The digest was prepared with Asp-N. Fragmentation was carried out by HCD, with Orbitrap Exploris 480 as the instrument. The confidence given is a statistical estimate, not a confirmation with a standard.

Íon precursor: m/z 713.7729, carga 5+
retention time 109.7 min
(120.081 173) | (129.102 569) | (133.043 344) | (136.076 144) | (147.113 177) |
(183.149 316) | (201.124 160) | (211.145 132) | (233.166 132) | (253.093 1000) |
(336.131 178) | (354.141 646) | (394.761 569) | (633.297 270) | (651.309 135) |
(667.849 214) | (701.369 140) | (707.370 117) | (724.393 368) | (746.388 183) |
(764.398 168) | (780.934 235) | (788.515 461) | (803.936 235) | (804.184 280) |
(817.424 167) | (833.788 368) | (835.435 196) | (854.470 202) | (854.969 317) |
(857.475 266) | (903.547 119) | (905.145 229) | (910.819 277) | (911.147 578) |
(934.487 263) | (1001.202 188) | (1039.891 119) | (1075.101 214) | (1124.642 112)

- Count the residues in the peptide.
  Its length is 32 residues.

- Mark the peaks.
  m/z 147.113: y1 +K
m/z 788.515: y6
m/z 394.761: y6 2+
m/z 903.547: y7 +D
m/z 667.849: y11 2+
m/z 724.393: y12 2+ +L
m/z 780.934: y13 2+ +L
m/z 854.470: y14 2+ +F
m/z 1075.101: y18 2+
m/z 1124.642: y19 2+ +V
m/z 833.788: y22 3+ +GGH
m/z 857.475: y23 3+ +A
m/z 910.819: y24 3+ +C[+57.0215]
m/z 934.487: y25 3+ +A
m/z 1001.202: y27 3+ +SL
m/z 253.093: b2 +DH
m/z 354.141: b3 +T
m/z 651.309: b6 +PLS
m/z 764.398: b7 +L
m/z 835.435: b8 +A
m/z 129.102: y1-H2O
m/z 336.131: b3-H2O
m/z 633.297: b6-H2O
m/z 746.388: b7-H2O
m/z 817.424: b8-H2O
m/z 183.149: PL-CO internal
m/z 201.124: LS internal
m/z 211.145: PL internal
m/z 120.081: imm(F)
m/z 133.043: imm(C(cam))
m/z 854.969: y14 2+ isotope
m/z 911.147: y24 3+ isotope

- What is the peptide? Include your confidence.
  DHTPLSLAC[+57.0215]AGGHVDVVKFLLAC[+57.0215]EADPFRKLK (almost certain, 99%)

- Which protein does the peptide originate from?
  Ankyrin repeat domain-containing protein 17 isoform X1 (LOC113496677, A0A7E5VUF2), residues 626 to 657.

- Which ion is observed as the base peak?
  That peak, m/z 253.093, is b2: the first 2 residues (DH), charge 1+.

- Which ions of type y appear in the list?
  y1, y6, y7, y11, y12, y13, y14, y18, y19, y22, y23, y24, y25 and y27.